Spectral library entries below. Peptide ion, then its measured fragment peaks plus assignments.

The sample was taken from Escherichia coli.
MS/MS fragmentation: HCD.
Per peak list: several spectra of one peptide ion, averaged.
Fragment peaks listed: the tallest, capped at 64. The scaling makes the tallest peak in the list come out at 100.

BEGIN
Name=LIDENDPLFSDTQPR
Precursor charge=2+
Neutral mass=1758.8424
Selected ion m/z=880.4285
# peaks
1060.542[100%](y9) 199.180[53%](a2) 703.337[39%](y6) 1278.619[36%]
258.145[36%] 850.403[33%](y7) 272.172[29%](y2) 1007.464[28%]
136.076[27%] 185.128[26%] 501.278[24%](y4) 245.077[23%](internal DE)
474.147[21%](internal DEND) 200.103[20%] 201.124[19%](internal ID-CO) 1533.683[19%](y13)
227.175[19%](b2) 342.203[19%](b3) 157.134[18%] 384.224[15%]
1289.613[14%](y11) 1175.571[14%](y10) 175.119[14%](y1) 502.275[14%](y4 M+1)
1377.689[13%] 204.134[11%] 700.314[10%](b6) 963.488[10%](y8)
1120.545[10%] 256.166[9%] 129.102[9%] 1221.598[8%]
920.430[8%] 217.082[8%](internal DT) 483.293[7%] 1418.656[7%](y12)
299.172[7%] 273.194[7%] 530.774[7%](y9²⁺) 849.393[7%]
211.144[7%](internal PL) 228.134[6%] 183.149[6%](internal PL-CO) 400.229[6%](y3)
617.302[6%] 743.899[6%] 147.113[6%] 471.244[6%](b4)
185.165[6%] 1260.606[6%] 358.166[6%](internal IDE) 457.122[6%]
229.118[6%](internal ID) 735.357[6%] 370.208[5%] 183.113[5%]
313.188[5%] 200.139[5%] 230.077[5%](internal ND) 744.385[5%]
404.250[5%] 456.135[5%] 171.113[5%] 213.160[5%]
END
Confidence: 0.99

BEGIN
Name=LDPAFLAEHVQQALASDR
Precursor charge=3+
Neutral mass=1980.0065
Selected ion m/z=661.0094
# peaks
792.908[100%](y14²⁺) 169.097[98%](internal PA) 141.102[80%](internal PA-CO) 888.453[77%](y8)
828.426[64%](y15²⁺) 719.377[59%](y13²⁺) 175.119[57%](y1) 987.517[51%](y9)
201.123[50%](a2) 316.165[49%](internal PAF) 662.834[49%](y12²⁺) 561.297[45%](y5)
876.955[44%](y16²⁺) 448.214[43%](y4) 562.793[42%](y10²⁺) 229.118[41%](b2)
632.336[40%](y6) 183.113[36%] 760.395[34%](y7) 584.972[32%](y16³⁺)
186.124[26%] 1124.578[24%](y10) 383.697[21%] 228.135[16%](internal VQ)
1253.618[16%](y11) 766.383[15%] 338.145[15%](internal AEH) 233.165[15%]
284.125[13%](internal DPA) 871.427[12%](y8-NH3) 226.118[12%] 157.133[11%]
147.112[10%] 143.118[10%] 213.087[9%](internal DP) 219.113[8%](internal AF)
191.118[8%](internal AF-CO) 185.092[7%](internal DP-CO) 267.109[7%](internal EH) 158.092[7%](y1-NH3)
171.113[7%] 630.330[6%] 501.284[6%] 551.302[5%]
201.086[4%](internal AE)
END
Confidence: 0.99

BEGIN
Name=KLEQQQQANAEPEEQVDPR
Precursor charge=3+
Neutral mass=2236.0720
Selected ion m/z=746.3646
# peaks
272.172[100%](y2) 969.462[48%](y8) 703.397[27%] 315.166[26%]
333.176[19%] 729.377[18%] 570.293[17%](b10²⁺) 414.234[14%]
218.150[13%] 129.102[12%] 562.284[12%] 604.329[12%]
297.155[11%] 718.413[9%] 1268.615[8%](b11) 728.392[8%]
175.119[7%](y1) 461.235[7%] 387.188[7%] 485.236[6%](y8²⁺)
738.374[6%](b6-NH3) 274.188[6%] 954.500[6%](b8) 883.461[6%](b7)
442.235[5%](b7²⁺) 432.245[5%] 743.365[5%](y6) 755.404[5%](b6)
699.298[5%] 543.276[4%] 529.261[4%] 244.129[4%]
534.776[4%](b9²⁺) 1251.601[4%](b11-NH3) 1068.554[4%](b9) 627.349[4%](b5)
1098.506[4%](y9) 101.071[4%](immonium Q) 359.156[4%] 102.055[4%](immonium E)
430.192[4%] 503.281[4%] 484.205[4%](internal PEEQ) 477.754[4%](b8²⁺)
240.098[4%] 371.229[4%](b3) 204.134[4%] 147.113[3%]
1139.578[3%](b10) 201.087[3%](internal AE) 1169.553[3%](y10) 561.781[3%](b10-NH3²⁺)
378.207[3%](b6²⁺) 404.213[3%] 469.242[3%](y4-NH3) 201.123[3%]
107.715[3%] 368.156[3%] 199.108[3%] 226.119[3%]
486.258[3%] 600.296[3%] 937.470[3%](b8-NH3) 301.150[2%]
END
Confidence: 0.99

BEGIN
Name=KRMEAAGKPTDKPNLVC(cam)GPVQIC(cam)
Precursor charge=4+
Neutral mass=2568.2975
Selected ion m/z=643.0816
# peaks
179.049[100%](y1) 930.489[45%] 292.133[37%](y2) 465.748[30%]
129.103[28%] 652.006[28%](b18³⁺) 635.810[24%] 133.043[23%](immonium C(cam))
929.486[21%] 868.978[20%](b16²⁺) 977.504[18%](b18²⁺) 162.022[16%]
872.479[16%](b8) 169.134[16%] 101.071[15%](immonium Q) 436.742[15%](b8²⁺)
272.172[14%] 684.358[13%](b19³⁺) 708.049[12%] 465.247[12%]
1017.469[11%] 1075.565[11%](b20²⁺) 355.271[10%] 197.165[9%]
155.082[9%] 197.129[8%] 185.165[8%] 143.118[8%]
819.444[8%](b15²⁺) 1043.567[8%] 622.818[7%] 337.261[7%]
833.434[7%] 593.312[7%](b11²⁺) 717.380[7%](b20³⁺) 572.273[7%]
853.364[7%] 619.315[6%] 948.994[6%](b17²⁺) 147.113[6%]
712.373[6%] 175.119[6%] 254.151[6%](internal GPV) 657.355[6%](b12²⁺)
716.376[6%] 744.386[6%](b7) 675.359[6%] 646.338[5%]
402.181[5%](y3-H2O) 1116.537[5%] 214.156[5%] 233.132[5%]
226.155[5%] 171.113[5%] 386.185[5%] 120.081[5%]
556.826[5%] 1139.592[5%](b21²⁺) 1026.508[5%] 946.439[5%]
832.430[5%] 286.140[4%] 489.505[4%] 618.981[4%]
END
Confidence: 0.99